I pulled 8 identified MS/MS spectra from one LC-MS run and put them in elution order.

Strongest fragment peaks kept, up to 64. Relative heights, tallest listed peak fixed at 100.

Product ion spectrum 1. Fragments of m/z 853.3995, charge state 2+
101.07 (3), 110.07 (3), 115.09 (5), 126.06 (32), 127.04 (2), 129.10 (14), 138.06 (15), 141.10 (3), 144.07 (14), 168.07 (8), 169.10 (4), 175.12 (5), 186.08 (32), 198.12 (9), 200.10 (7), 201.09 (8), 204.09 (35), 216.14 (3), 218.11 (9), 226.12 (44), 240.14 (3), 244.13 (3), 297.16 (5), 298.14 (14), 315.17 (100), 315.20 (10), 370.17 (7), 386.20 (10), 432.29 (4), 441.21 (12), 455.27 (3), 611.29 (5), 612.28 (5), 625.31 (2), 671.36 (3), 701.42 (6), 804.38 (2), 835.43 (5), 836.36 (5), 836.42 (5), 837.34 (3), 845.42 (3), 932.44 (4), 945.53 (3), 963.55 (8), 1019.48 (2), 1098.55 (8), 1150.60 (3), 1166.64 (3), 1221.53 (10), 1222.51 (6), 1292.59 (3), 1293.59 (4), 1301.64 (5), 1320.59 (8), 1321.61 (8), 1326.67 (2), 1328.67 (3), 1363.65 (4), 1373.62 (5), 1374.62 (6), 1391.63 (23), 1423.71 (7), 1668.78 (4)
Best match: SKLGDSSQESSDVAPQA (prob. 0.90)
Molecular formula: C68H112N20O31; Precursor error: +2.5 ppm; Bond coverage: 7 of 16; Protein: Uncharacterized protein LOC103523210 (LOC103523210, A0A1S3DR14); Species: Diaphorina citri
Peak labels:
101.07 3 imm. Q
110.07 3 unassigned
115.09 5 unassigned
126.06 32 unassigned
127.04 2 unassigned
129.10 14 unassigned
138.06 15 unassigned
141.10 3 unassigned
144.07 14 unassigned
168.07 8 unassigned
169.10 4 unassigned
175.12 5 unassigned
186.08 32 unassigned
198.12 9 b(2)-H2O
200.10 7 y(2)-H2O
201.09 8 y(2)-NH3
204.09 35 unassigned
216.14 3 b(2)
218.11 9 y(2)
226.12 44 unassigned
240.14 3 unassigned
244.13 3 unassigned
297.16 5 y(3)-H2O
298.14 14 y(3)-NH3
315.17 100 y(3)
315.20 10 unassigned
370.17 7 unassigned
386.20 10 y(4)
432.29 4 unassigned
441.21 12 unassigned
455.27 3 unassigned
611.29 5 unassigned
612.28 5 unassigned
625.31 2 unassigned
671.36 3 unassigned
701.42 6 unassigned
804.38 2 unassigned
835.43 5 unassigned
836.36 5 unassigned
836.42 5 unassigned
837.34 3 unassigned
845.42 3 unassigned
932.44 4 b(9)
945.53 3 unassigned
963.55 8 unassigned
1019.48 2 b(10)
1098.55 8 unassigned
1150.60 3 unassigned
1166.64 3 unassigned
1221.53 10 b(12)
1222.51 6 unassigned
1292.59 3 unassigned
1293.59 4 unassigned
1301.64 5 unassigned
1320.59 8 b(13)
1321.61 8 unassigned
1326.67 2 unassigned
1328.67 3 unassigned
1363.65 4 unassigned
1373.62 5 b(14)-H2O
1374.62 6 b(14)-NH3
1391.63 23 b(14)
1423.71 7 unassigned
1668.78 4 unassigned

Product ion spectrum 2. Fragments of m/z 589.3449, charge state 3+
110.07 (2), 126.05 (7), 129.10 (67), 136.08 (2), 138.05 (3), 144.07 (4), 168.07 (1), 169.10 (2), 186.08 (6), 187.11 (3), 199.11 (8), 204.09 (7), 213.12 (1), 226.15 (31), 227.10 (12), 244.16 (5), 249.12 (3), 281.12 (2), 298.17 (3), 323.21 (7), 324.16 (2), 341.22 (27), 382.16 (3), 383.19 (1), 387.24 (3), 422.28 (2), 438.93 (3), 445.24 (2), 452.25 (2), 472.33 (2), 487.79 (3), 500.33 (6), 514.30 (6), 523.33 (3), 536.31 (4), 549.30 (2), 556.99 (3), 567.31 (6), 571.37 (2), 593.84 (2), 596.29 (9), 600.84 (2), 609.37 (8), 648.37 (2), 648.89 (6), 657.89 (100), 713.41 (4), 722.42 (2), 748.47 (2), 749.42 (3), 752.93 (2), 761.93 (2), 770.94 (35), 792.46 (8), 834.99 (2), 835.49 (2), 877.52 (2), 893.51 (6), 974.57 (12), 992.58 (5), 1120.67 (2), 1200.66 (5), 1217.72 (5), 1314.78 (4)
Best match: PKPEPPKVTPKPEPPK (prob. 0.99)
Molecular formula: C83H136N20O22; Precursor error: -0.5 ppm; Bond coverage: 14 of 15
Peak labels:
110.07 2 unassigned
126.05 7 unassigned
129.10 67 y(1)-H2O
136.08 2 unassigned
138.05 3 unassigned
144.07 4 unassigned
168.07 1 unassigned
169.10 2 unassigned
186.08 6 unassigned
187.11 3 unassigned
199.11 8 internal TP
204.09 7 unassigned
213.12 1 unassigned
226.15 31 b(2)
227.10 12 internal PE
244.16 5 y(2)
249.12 3 unassigned
281.12 2 unassigned
298.17 3 internal VTP
323.21 7 b(3)
324.16 2 internal PEP
341.22 27 y(3)
382.16 3 unassigned
383.19 1 unassigned
387.24 3 unassigned
422.28 2 internal PPKV
438.93 3 unassigned
445.24 2 unassigned
452.25 2 b(4)
472.33 2 unassigned
487.79 3 b(9)^2+
500.33 6 unassigned
514.30 6 y(14)^3+
523.33 3 internal PPKVT
536.31 4 b(10)^2+
549.30 2 b(5)
556.99 3 y(15)^3+
567.31 6 y(5)
571.37 2 unassigned
593.84 2 unassigned
596.29 9 unassigned
600.84 2 unassigned
609.37 8 y(11)^2+
648.37 2 internal PEPPKV
648.89 6 b(12)^2+
657.89 100 y(12)^2+
713.41 4 b(13)^2+
722.42 2 y(13)^2+
748.47 2 unassigned
749.42 3 unassigned
752.93 2 b(14)-H2O^2+
761.93 2 b(14)^2+
770.94 35 y(14)^2+
792.46 8 y(7)
834.99 2 y(15)^2+
835.49 2 y(15)^2+ isotope
877.52 2 unassigned
893.51 6 y(8)
974.57 12 b(9)
992.58 5 y(9)
1120.67 2 y(10)
1200.66 5 unassigned
1217.72 5 y(11)
1314.78 4 y(12)

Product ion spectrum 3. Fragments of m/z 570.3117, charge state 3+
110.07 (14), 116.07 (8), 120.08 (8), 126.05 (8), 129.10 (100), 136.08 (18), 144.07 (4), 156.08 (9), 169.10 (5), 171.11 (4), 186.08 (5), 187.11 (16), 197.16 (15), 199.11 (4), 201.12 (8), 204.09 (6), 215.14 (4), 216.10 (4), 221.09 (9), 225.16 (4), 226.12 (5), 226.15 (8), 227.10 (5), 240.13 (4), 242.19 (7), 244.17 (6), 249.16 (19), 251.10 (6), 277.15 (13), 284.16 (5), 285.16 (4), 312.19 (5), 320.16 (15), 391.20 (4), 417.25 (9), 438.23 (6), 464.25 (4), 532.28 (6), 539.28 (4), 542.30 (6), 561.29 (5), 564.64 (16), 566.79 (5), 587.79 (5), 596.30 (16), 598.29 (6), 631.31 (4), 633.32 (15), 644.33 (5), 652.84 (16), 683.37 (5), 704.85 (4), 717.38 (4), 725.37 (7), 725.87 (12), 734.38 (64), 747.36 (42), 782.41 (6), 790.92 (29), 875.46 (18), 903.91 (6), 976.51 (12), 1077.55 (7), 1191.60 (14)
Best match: KIYINTTKNTDRIE (prob. 0.99)
Molecular formula: C74H125N21O25; Precursor error: -1.3 ppm; Bond coverage: 11 of 13; Protein: Uncharacterized protein LOC103522857 (LOC103522857, A0A1S3DQC2); Species: Diaphorina citri
Peak labels:
110.07 14 unassigned
116.07 8 unassigned
120.08 8 unassigned
126.05 8 unassigned
129.10 100 unassigned
136.08 18 imm. Y
144.07 4 unassigned
156.08 9 unassigned
169.10 5 unassigned
171.11 4 unassigned
186.08 5 unassigned
187.11 16 unassigned
197.16 15 unassigned
199.11 4 unassigned
201.12 8 unassigned
204.09 6 unassigned
215.14 4 unassigned
216.10 4 internal NT
221.09 9 unassigned
225.16 4 b(2)-NH3
226.12 5 unassigned
226.15 8 unassigned
227.10 5 unassigned
240.13 4 unassigned
242.19 7 b(2)
244.17 6 unassigned
249.16 19 internal IY-CO
251.10 6 unassigned
277.15 13 internal IY
284.16 5 unassigned
285.16 4 unassigned
312.19 5 unassigned
320.16 15 unassigned
391.20 4 internal YIN
417.25 9 y(3)
438.23 6 y(7)^2+
464.25 4 unassigned
532.28 6 y(4)
539.28 4 y(9)^2+
542.30 6 unassigned
561.29 5 unassigned
564.64 16 prec-NH3^3+
566.79 5 unassigned
587.79 5 y(10)-NH3^2+
596.30 16 y(10)^2+
598.29 6 unassigned
631.31 4 unassigned
633.32 15 y(5)
644.33 5 y(11)-NH3^2+
652.84 16 y(11)^2+
683.37 5 unassigned
704.85 4 unassigned
717.38 4 unassigned
725.37 7 y(12)-H2O^2+
725.87 12 y(12)-NH3^2+
734.38 64 y(12)^2+
747.36 42 y(6)
782.41 6 y(13)-NH3^2+
790.92 29 y(13)^2+
875.46 18 y(7)
903.91 6 unassigned
976.51 12 y(8)
1077.55 7 y(9)
1191.60 14 y(10)

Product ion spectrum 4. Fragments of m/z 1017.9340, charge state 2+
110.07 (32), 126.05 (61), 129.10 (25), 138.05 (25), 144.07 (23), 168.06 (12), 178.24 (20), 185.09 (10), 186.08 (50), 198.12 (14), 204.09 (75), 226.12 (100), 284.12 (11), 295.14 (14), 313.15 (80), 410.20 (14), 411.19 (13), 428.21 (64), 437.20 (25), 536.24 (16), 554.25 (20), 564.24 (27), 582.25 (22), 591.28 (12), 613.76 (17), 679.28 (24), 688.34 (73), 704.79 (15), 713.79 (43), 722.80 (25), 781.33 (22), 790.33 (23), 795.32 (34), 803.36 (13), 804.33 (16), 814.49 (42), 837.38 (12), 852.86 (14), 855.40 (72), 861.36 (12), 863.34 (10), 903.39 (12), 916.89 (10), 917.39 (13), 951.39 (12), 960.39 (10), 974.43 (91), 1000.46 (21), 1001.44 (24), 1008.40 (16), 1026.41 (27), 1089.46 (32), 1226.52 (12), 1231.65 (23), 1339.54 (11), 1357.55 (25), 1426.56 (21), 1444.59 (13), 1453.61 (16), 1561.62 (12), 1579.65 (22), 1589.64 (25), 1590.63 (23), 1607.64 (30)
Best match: EDLSHPSHADHMSYPQSP (prob. 0.99)
Molecular formula: C86H123N25O31S; Precursor error: -0.2 ppm; Bond coverage: 11 of 17; Protein: AstB (A0A2U9PFQ0); Species: Diaphorina citri
Peak labels:
110.07 32 imm. H
126.05 61 unassigned
129.10 25 unassigned
138.05 25 unassigned
144.07 23 unassigned
168.06 12 unassigned
178.24 20 unassigned
185.09 10 y(2)-H2O
186.08 50 unassigned
198.12 14 internal PQ-CO
204.09 75 unassigned
226.12 100 internal PQ
284.12 11 unassigned
295.14 14 unassigned
313.15 80 y(3)-H2O
410.20 14 y(4)-H2O
411.19 13 y(4)-NH3
428.21 64 y(4)
437.20 25 unassigned
536.24 16 unassigned
554.25 20 a(5)
564.24 27 b(5)-H2O
582.25 22 b(5)
591.28 12 y(5)
613.76 17 b(11)^2+
679.28 24 b(12)^2+
688.34 73 unassigned
704.79 15 unassigned
713.79 43 b(13)-H2O^2+
722.80 25 b(13)^2+
781.33 22 unassigned
790.33 23 unassigned
795.32 34 b(14)-H2O^2+
803.36 13 unassigned
804.33 16 b(14)^2+
814.49 42 unassigned
837.38 12 unassigned
852.86 14 b(15)^2+
855.40 72 unassigned
861.36 12 unassigned
863.34 10 unassigned
903.39 12 b(8)
916.89 10 b(16)^2+
917.39 13 b(16)^2+ isotope
951.39 12 b(17)-H2O^2+
960.39 10 b(17)^2+
974.43 91 b(9)
1000.46 21 unassigned
1001.44 24 unassigned
1008.40 16 unassigned
1026.41 27 unassigned
1089.46 32 b(10)
1226.52 12 b(11)
1231.65 23 unassigned
1339.54 11 b(12)-H2O
1357.55 25 b(12)
1426.56 21 unassigned
1444.59 13 b(13)
1453.61 16 y(13)
1561.62 12 unassigned
1579.65 22 a(14)
1589.64 25 b(14)-H2O
1590.63 23 unassigned
1607.64 30 b(14)

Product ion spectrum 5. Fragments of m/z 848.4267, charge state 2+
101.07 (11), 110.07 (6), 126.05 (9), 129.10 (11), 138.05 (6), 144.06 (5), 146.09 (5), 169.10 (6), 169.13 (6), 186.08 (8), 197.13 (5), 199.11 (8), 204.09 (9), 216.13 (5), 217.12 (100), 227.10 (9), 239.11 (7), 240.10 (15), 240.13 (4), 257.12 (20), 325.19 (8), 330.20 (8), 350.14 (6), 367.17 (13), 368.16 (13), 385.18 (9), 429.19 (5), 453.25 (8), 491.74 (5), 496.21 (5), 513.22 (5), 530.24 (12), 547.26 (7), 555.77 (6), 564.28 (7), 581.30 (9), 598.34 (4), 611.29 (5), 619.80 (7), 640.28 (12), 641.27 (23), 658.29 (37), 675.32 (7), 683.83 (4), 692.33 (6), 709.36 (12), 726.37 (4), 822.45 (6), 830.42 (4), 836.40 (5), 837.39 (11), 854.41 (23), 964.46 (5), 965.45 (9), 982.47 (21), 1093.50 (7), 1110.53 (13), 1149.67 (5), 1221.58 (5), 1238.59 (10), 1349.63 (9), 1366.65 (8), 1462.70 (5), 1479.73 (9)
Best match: QTHYQPVQQQQLPT (prob. 0.99)
Molecular formula: C74H114N22O24; Precursor error: +0.7 ppm; Bond coverage: 9 of 13; Protein: LOW QUALITY PROTEIN: titin (LOC103524768, A0A3Q0IN52); Species: Diaphorina citri
Peak labels:
101.07 11 a(1)
110.07 6 imm. H
126.05 9 unassigned
129.10 11 unassigned
138.05 6 unassigned
144.06 5 unassigned
146.09 5 unassigned
169.10 6 unassigned
169.13 6 internal PV-CO
186.08 8 unassigned
197.13 5 internal PV
199.11 8 y(2)-H2O
204.09 9 unassigned
216.13 5 unassigned
217.12 100 y(2)
227.10 9 unassigned
239.11 7 internal TH
240.10 15 unassigned
240.13 4 unassigned
257.12 20 internal QQ
325.19 8 internal QPV
330.20 8 y(3)
350.14 6 b(3)-NH3
367.17 13 b(3)
368.16 13 unassigned
385.18 9 internal QQQ
429.19 5 internal HYQ
453.25 8 unassigned
491.74 5 b(8)^2+
496.21 5 unassigned
513.22 5 unassigned
530.24 12 b(4)
547.26 7 b(9)-NH3^2+
555.77 6 b(9)^2+
564.28 7 unassigned
581.30 9 internal PVQQQ
598.34 4 unassigned
611.29 5 b(10)-NH3^2+
619.80 7 b(10)^2+
640.28 12 b(5)-H2O
641.27 23 b(5)-NH3
658.29 37 b(5)
675.32 7 b(11)-NH3^2+
683.83 4 b(11)^2+
692.33 6 unassigned
709.36 12 internal PVQQQQ
726.37 4 unassigned
822.45 6 unassigned
830.42 4 unassigned
836.40 5 b(7)-H2O
837.39 11 b(7)-NH3
854.41 23 b(7)
964.46 5 b(8)-H2O
965.45 9 b(8)-NH3
982.47 21 b(8)
1093.50 7 b(9)-NH3
1110.53 13 b(9)
1149.67 5 unassigned
1221.58 5 unassigned
1238.59 10 b(10)
1349.63 9 b(11)-NH3
1366.65 8 b(11)
1462.70 5 b(12)-NH3
1479.73 9 b(12)

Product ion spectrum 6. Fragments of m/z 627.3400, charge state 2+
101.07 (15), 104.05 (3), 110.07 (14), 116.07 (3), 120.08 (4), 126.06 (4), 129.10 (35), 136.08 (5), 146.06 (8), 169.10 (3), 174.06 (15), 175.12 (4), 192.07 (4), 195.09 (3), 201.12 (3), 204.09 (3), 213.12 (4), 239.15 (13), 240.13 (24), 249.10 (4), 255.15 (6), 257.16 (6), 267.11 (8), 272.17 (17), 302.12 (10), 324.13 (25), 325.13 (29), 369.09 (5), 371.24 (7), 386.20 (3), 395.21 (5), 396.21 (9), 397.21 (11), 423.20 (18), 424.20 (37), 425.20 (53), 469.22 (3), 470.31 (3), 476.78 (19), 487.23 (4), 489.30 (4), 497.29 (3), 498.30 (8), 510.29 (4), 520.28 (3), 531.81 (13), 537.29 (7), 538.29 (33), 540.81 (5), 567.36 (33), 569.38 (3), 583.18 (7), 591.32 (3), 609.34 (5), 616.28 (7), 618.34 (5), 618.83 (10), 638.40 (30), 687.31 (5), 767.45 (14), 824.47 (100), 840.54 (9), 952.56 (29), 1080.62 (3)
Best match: (ac)-MQKGEAPVVPR (prob. 0.99)
Molecular formula: C54H92N16O16S; Precursor error: +4.5 ppm; Bond coverage: 10 of 10; Protein: Lipoma-preferred partner homolog (LOC103519382, A0A3Q0JIW9); Species: Diaphorina citri
Peak labels:
101.07 15 imm. Q
104.05 3 imm. M
110.07 14 unassigned
116.07 3 unassigned
120.08 4 unassigned
126.06 4 unassigned
129.10 35 unassigned
136.08 5 unassigned
146.06 8 a(1)
169.10 3 internal AP
174.06 15 b(1)
175.12 4 y(1)
192.07 4 unassigned
195.09 3 unassigned
201.12 3 unassigned
204.09 3 unassigned
213.12 4 unassigned
239.15 13 unassigned
240.13 24 unassigned
249.10 4 unassigned
255.15 6 y(2)-NH3
257.16 6 internal QK
267.11 8 unassigned
272.17 17 y(2)
302.12 10 b(2)
324.13 25 unassigned
325.13 29 unassigned
369.09 5 unassigned
371.24 7 y(3)
386.20 3 internal KGEA
395.21 5 unassigned
396.21 9 unassigned
397.21 11 internal EAPV
423.20 18 unassigned
424.20 37 unassigned
425.20 53 unassigned
469.22 3 b(4)-H2O
470.31 3 y(4)
476.78 19 y(9)^2+
487.23 4 b(4)
489.30 4 unassigned
497.29 3 unassigned
498.30 8 unassigned
510.29 4 unassigned
520.28 3 unassigned
531.81 13 y(10)-H2O^2+
537.29 7 unassigned
538.29 33 unassigned
540.81 5 y(10)^2+
567.36 33 y(5)
569.38 3 unassigned
583.18 7 unassigned
591.32 3 unassigned
609.34 5 unassigned
616.28 7 b(5)
618.34 5 prec-H2O^2+
618.83 10 prec-NH3^2+
638.40 30 y(6)
687.31 5 b(6)
767.45 14 y(7)
824.47 100 y(8)
840.54 9 unassigned
952.56 29 y(9)
1080.62 3 y(10)

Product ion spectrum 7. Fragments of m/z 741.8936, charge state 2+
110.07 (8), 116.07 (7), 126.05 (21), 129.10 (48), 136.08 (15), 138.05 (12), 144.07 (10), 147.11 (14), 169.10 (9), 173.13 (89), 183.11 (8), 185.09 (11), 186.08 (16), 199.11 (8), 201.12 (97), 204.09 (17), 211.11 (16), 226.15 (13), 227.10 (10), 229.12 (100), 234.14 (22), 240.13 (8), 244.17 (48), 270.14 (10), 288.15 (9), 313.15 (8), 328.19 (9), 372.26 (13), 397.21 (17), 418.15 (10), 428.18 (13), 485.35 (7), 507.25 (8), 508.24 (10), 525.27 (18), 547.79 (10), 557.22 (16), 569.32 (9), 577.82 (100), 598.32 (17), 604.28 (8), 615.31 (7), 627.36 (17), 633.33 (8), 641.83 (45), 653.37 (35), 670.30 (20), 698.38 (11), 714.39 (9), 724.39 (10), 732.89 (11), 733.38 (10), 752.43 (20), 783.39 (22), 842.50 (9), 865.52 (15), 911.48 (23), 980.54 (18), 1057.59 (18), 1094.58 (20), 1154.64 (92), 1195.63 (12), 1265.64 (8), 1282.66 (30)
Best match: SLSTNDLVKQYSK (prob. 0.99)
Molecular formula: C64H107N17O23; Precursor error: +0.1 ppm; Bond coverage: 12 of 12
Peak labels:
110.07 8 unassigned
116.07 7 unassigned
126.05 21 unassigned
129.10 48 y(1)-H2O
136.08 15 imm. Y
138.05 12 unassigned
144.07 10 unassigned
147.11 14 y(1)
169.10 9 unassigned
173.13 89 a(2)
183.11 8 b(2)-H2O
185.09 11 unassigned
186.08 16 unassigned
199.11 8 unassigned
201.12 97 b(2)
204.09 17 unassigned
211.11 16 unassigned
226.15 13 unassigned
227.10 10 unassigned
229.12 100 internal DL
234.14 22 y(2)
240.13 8 unassigned
244.17 48 unassigned
270.14 10 b(3)-H2O
288.15 9 b(3)
313.15 8 unassigned
328.19 9 internal DLV
372.26 13 unassigned
397.21 17 y(3)
418.15 10 internal STND
428.18 13 unassigned
485.35 7 unassigned
507.25 8 y(4)-H2O
508.24 10 y(4)-NH3
525.27 18 y(4)
547.79 10 y(9)^2+
557.22 16 unassigned
569.32 9 unassigned
577.82 100 unassigned
598.32 17 y(10)^2+
604.28 8 unassigned
615.31 7 unassigned
627.36 17 unassigned
633.33 8 y(11)-NH3^2+
641.83 45 y(11)^2+
653.37 35 y(5)
670.30 20 unassigned
698.38 11 y(12)^2+
714.39 9 unassigned
724.39 10 unassigned
732.89 11 prec-H2O^2+
733.38 10 prec-NH3^2+
752.43 20 y(6)
783.39 22 unassigned
842.50 9 unassigned
865.52 15 y(7)
911.48 23 unassigned
980.54 18 y(8)
1057.59 18 unassigned
1094.58 20 y(9)
1154.64 92 unassigned
1195.63 12 y(10)
1265.64 8 y(11)-NH3
1282.66 30 y(11)

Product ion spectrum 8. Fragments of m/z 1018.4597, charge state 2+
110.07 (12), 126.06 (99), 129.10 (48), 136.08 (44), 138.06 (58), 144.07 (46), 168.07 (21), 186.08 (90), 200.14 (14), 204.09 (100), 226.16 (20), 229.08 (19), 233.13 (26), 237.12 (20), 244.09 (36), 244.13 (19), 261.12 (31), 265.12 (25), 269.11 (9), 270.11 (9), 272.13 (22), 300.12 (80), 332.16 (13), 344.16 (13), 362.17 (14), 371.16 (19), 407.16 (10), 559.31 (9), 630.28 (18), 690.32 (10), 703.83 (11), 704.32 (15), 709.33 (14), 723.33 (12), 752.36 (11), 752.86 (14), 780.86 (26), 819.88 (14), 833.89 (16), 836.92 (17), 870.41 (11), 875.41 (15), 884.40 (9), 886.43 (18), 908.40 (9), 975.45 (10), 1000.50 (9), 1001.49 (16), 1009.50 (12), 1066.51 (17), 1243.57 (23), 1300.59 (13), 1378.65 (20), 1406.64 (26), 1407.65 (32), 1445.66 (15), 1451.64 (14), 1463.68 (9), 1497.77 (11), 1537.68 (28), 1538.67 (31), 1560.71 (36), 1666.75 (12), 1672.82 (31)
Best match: (ac)-ADAAKSSGRPMEYPYTYS (prob. 0.99)
Molecular formula: C89H130N22O31S; Precursor error: +2.7 ppm; Bond coverage: 10 of 17; Protein: Uncharacterized protein LOC103511547 (LOC103511547, A0A1S4EEK5); Species: Diaphorina citri
Peak labels:
110.07 12 unassigned
126.06 99 unassigned
129.10 48 unassigned
136.08 44 imm. Y
138.06 58 unassigned
144.07 46 unassigned
168.07 21 unassigned
186.08 90 unassigned
200.14 14 unassigned
204.09 100 unassigned
226.16 20 unassigned
229.08 19 b(2)
233.13 26 unassigned
237.12 20 unassigned
244.09 36 unassigned
244.13 19 unassigned
261.12 31 unassigned
265.12 25 unassigned
269.11 9 y(2)
270.11 9 unassigned
272.13 22 a(3)
300.12 80 b(3)
332.16 13 unassigned
344.16 13 internal PYT-H2O
362.17 14 internal PYT
371.16 19 b(4)
407.16 10 unassigned
559.31 9 unassigned
630.28 18 y(5)
690.32 10 unassigned
703.83 11 b(13)^2+
704.32 15 unassigned
709.33 14 unassigned
723.33 12 unassigned
752.36 11 b(14)^2+
752.86 14 b(14)^2+ isotope
780.86 26 unassigned
819.88 14 unassigned
833.89 16 b(15)^2+
836.92 17 unassigned
870.41 11 unassigned
875.41 15 b(16)-H2O^2+
884.40 9 b(16)^2+
886.43 18 b(9)
908.40 9 unassigned
975.45 10 unassigned
1000.50 9 unassigned
1001.49 16 unassigned
1009.50 12 unassigned
1066.51 17 unassigned
1243.57 23 b(12)
1300.59 13 unassigned
1378.65 20 unassigned
1406.64 26 b(13)
1407.65 32 b(13) isotope
1445.66 15 unassigned
1451.64 14 unassigned
1463.68 9 unassigned
1497.77 11 unassigned
1537.68 28 y(13)
1538.67 31 unassigned
1560.71 36 unassigned
1666.75 12 b(15)
1672.82 31 unassigned

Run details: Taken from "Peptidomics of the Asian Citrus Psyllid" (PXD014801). The analysed material came from Diaphorina citri. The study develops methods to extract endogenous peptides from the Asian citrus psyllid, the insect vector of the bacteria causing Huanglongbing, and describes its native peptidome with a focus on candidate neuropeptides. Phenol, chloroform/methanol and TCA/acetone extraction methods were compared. Peptides extracted with phenol, chloroform/methanol or TCA/acetone methods, separated by centrifugal ultrafiltration, desalted, and analysed by high-resolution LC-MS/MS on an Orbitrap Fusion Lumos. Sample preparation did not include digestion with a protease. Acquisition was done on Orbitrap Fusion Lumos.